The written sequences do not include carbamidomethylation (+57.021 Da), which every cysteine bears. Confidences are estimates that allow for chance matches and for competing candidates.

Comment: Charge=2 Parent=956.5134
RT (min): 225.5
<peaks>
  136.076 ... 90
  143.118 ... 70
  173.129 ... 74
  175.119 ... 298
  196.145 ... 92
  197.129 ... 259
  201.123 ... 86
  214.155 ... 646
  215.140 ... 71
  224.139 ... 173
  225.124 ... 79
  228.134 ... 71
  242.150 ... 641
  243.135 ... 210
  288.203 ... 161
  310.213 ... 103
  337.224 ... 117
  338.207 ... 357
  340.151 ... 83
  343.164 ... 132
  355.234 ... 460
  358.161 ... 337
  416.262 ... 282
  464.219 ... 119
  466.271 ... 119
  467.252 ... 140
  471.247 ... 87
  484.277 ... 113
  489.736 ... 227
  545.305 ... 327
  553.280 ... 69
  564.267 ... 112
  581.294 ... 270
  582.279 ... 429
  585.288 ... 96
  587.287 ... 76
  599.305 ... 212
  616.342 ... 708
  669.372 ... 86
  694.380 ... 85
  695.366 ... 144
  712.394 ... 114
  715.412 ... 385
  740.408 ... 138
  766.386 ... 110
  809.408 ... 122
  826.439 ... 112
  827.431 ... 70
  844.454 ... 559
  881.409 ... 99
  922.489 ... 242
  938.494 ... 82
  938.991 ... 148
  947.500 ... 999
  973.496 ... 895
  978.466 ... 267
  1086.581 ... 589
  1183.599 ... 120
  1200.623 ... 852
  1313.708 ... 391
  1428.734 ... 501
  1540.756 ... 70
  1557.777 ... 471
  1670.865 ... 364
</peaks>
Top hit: QLLEDLNLEEVAEQLR
P(correct): 90%
Other possibilities: none in contention
Mods: none | Error: +9.1 ppm | Backbone bonds with an ion: 14 of 15 | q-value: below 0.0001 | Neutral mass: 1911.012 Da
Annotation: {"y1+": 175.119, "y2+": 288.203, "y3+": 416.262, "y4+": 545.305, "y5+": 616.342, "y6+": 715.412, "y7+": 844.454, "y8+": 973.496, "y9+": 1086.581, "y10+": 1200.623, "y11+": 1313.708, "y12+": 1428.734, "y13+": 1557.777, "y14+": 1670.865, "b2+": 242.150, "b3+": 355.234, "b4+": 484.277, "b5+": 599.305, "b6+": 712.394, "b7+": 826.439, "y7-NH3+": 827.431, "y10-NH3+": 1183.599, "y13-NH3+": 1540.756, "b2-H2O+": 224.139, "b2-NH3+": 225.124, "b3-H2O+": 337.224, "b3-NH3+": 338.207, "b4-H2O+": 466.271, "b4-NH3+": 467.252, "b5-H2O+": 581.294, "b5-NH3+": 582.279, "b6-H2O+": 694.380, "b6-NH3+": 695.366, "b7-NH3+": 809.408, "b8-NH3+": 922.489, "a2+": 214.155, "parent-H2O++": 947.500, "int LE-CO": 215.140, "int LN": 228.134, "int LE": 243.135, "int LED-H2O": 340.151, "int DLN": 343.164, "int LED": 358.161, "int LLED": 471.247}

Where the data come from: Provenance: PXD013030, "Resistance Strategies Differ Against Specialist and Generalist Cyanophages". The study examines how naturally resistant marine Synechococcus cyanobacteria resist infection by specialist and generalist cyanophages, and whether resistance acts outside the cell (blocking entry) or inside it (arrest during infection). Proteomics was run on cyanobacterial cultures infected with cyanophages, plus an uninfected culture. Sample details: organism: Synechococcus; treatment: cyanophage infection. The enzyme used for digestion was trypsin. Instrument and fragmentation method: Q Exactive, HCD.